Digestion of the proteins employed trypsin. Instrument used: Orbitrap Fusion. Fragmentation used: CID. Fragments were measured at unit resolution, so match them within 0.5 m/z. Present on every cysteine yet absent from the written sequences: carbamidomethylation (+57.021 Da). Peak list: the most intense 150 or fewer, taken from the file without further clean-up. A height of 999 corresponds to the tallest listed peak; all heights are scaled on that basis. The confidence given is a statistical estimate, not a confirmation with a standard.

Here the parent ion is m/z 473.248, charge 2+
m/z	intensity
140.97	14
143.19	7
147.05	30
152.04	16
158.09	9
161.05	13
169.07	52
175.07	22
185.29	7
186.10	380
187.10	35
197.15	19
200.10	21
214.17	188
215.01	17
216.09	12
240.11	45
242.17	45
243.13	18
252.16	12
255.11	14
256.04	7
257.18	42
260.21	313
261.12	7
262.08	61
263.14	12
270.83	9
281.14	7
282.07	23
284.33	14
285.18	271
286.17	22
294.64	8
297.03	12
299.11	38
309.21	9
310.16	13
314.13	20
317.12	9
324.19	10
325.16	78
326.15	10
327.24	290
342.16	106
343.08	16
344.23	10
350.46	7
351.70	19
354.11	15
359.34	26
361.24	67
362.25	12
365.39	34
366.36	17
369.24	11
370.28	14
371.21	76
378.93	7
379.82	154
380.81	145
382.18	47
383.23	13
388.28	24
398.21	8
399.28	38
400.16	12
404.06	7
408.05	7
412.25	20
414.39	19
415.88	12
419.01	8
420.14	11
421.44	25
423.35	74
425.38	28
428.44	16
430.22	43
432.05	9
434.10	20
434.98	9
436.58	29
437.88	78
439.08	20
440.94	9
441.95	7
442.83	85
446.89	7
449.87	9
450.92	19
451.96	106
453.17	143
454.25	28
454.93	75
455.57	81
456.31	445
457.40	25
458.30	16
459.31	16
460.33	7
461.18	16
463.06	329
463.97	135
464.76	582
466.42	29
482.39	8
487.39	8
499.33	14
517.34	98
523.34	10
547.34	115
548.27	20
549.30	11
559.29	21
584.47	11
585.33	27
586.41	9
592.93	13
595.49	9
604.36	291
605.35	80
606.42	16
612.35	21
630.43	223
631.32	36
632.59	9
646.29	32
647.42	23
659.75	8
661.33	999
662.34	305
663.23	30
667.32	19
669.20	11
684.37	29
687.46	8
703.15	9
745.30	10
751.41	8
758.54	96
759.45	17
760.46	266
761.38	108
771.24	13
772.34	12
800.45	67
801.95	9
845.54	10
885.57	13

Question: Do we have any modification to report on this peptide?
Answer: Negative.

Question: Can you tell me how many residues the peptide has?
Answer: Residues: 10.

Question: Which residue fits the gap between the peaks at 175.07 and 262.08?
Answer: With a residue mass of 87.03, serine (S) matches the gap of 87.01.

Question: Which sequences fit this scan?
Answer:
1. ANVGGADVSR	very strong, 99%

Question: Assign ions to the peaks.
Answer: b2-NH3 = 169.07 | y1 = 175.07 | b2 = 186.10 | a3 = 257.18 | y2 = 262.08 | b3 = 285.18 | b4-NH3 = 325.16 | b4 = 342.16 | y3 = 361.24 | y3 iso1 = 362.25 | a5 = 371.21 | b5-NH3 = 382.18 | b5-NH3 iso1 = 383.23 | b5 = 399.28 | b5 iso1 = 400.16 | b6-NH3 = 453.17 | b6-NH3 iso1 = 454.25 | y5 = 547.34 | y5 iso1 = 548.27 | b7 = 585.33 | b7 iso1 = 586.41 | y6 = 604.36 | y6 iso1 = 605.35 | y7 = 661.33 | y7 iso1 = 662.34 | b8 = 684.37 | y8 = 760.46 | y8 iso1 = 761.38

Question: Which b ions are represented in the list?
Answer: b2, b3, b4, b5, b7 and b8.